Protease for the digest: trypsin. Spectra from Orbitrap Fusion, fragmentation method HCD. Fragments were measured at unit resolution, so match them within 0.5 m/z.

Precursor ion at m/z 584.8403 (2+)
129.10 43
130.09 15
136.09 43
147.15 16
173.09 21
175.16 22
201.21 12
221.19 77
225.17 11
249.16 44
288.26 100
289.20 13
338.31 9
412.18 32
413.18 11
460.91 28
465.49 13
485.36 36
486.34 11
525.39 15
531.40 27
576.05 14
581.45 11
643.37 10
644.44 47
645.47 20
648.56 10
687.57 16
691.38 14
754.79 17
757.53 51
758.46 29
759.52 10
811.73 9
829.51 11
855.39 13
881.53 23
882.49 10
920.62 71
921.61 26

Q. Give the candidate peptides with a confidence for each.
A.
  TFYLIKDIR [99%]

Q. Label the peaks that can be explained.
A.
175.16 y1
288.26 y2
531.40 y4
644.44 y5
757.53 y6
920.62 y7
460.91 y7²⁺
249.16 b2
412.18 b3
525.39 b4
881.53 b7
221.19 a2
576.05 precursor-H2O²⁺
136.09 Imm-Y
413.18 b3 iso1
645.47 y5 iso1
758.46 y6 iso1
882.49 b7 iso1
921.61 y7 iso1

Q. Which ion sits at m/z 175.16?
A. The peak at m/z 175.16 is assigned to y1, which represents the last residue (R), charge 1+.

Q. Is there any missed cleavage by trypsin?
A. 1: after K6.

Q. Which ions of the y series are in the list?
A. y1, y2, y4, y5, y6 and y7.